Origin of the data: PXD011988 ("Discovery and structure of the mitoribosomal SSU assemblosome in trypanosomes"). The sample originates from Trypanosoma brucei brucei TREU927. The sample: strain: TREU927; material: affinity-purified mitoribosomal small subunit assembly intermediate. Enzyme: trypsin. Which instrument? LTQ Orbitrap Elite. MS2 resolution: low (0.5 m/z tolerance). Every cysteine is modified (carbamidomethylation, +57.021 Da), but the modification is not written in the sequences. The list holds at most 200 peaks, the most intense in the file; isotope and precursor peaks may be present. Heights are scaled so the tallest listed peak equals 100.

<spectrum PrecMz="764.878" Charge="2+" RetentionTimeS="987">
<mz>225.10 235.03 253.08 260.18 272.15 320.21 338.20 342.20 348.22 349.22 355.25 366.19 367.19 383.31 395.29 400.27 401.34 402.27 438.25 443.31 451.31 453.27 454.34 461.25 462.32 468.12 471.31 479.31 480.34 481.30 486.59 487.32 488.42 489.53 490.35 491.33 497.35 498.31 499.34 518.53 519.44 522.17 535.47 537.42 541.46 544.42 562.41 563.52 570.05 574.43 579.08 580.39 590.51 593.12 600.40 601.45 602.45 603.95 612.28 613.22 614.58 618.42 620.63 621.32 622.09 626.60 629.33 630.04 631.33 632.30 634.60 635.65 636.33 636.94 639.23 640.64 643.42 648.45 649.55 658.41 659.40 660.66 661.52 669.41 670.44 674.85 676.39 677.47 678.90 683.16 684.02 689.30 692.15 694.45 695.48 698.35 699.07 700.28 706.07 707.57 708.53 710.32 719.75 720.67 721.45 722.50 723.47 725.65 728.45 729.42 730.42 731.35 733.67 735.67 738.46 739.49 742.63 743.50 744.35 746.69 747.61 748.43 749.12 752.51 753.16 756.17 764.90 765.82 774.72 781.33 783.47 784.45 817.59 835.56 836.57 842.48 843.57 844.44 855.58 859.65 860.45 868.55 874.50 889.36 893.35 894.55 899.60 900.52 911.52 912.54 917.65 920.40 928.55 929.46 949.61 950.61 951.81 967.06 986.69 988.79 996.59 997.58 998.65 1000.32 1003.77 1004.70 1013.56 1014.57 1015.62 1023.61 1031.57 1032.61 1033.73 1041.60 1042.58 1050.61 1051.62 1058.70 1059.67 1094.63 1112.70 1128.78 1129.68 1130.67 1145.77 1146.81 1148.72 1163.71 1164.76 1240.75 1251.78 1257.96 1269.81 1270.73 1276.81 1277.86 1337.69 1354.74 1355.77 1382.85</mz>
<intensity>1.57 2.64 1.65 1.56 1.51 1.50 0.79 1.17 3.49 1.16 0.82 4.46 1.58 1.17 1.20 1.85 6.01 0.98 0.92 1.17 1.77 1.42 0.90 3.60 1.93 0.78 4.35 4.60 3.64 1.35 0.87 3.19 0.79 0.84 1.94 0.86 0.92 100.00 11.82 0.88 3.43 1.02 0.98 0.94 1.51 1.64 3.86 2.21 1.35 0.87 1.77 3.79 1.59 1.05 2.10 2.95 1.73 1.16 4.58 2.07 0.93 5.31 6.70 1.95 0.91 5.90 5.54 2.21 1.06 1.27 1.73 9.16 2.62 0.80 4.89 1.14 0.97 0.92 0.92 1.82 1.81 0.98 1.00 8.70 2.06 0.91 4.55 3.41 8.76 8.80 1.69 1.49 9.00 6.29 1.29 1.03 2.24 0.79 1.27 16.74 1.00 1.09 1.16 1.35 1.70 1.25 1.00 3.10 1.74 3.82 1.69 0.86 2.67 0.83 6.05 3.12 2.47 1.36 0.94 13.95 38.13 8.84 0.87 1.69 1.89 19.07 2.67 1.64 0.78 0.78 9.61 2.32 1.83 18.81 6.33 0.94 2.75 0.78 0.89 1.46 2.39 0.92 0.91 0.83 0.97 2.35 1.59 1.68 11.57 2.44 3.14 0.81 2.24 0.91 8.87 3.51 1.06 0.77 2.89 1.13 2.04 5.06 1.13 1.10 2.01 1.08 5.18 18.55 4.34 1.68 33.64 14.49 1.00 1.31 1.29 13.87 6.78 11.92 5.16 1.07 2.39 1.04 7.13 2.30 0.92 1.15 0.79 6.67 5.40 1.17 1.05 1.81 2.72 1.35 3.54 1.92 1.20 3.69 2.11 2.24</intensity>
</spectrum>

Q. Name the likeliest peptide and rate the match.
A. TAVQAFQNGNPPER, 99%

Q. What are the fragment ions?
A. 401.34 y3, 402.27 y3 iso1, 471.31 b5, 498.31 y4, 499.34 y4 iso1, 600.40 b6-H2O, 601.45 b6-NH3, 612.28 y5, 613.22 y5 iso1, 618.42 b6, 629.33 y11²⁺, 669.41 y6, 670.44 y6 iso1, 678.90 y12²⁺, 729.42 b7-NH3, 730.42 b7-NH3 iso1, 756.17 parent-H2O²⁺, 783.47 y7, 784.45 y7 iso1, 843.57 b8-NH3, 844.44 b8-NH3 iso1, 860.45 b8, 894.55 y8-NH3, 911.52 y8, 912.54 y8 iso1, 917.65 b9, 1013.56 b10-H2O, 1014.57 b10-NH3, 1015.62 b10-NH3 iso1, 1031.57 b10, 1032.61 b10 iso1, 1058.70 y9, 1059.67 y9 iso1, 1129.68 y10, 1130.67 y10 iso1, 1354.74 b13, 1355.77 b13 iso1

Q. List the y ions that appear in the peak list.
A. y3, y4, y5, y6, y7, y8, y9, y10, y11 and y12.

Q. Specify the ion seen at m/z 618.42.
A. That peak, m/z 618.42, is b6: the first 6 residues (TAVQAF), charge 1+.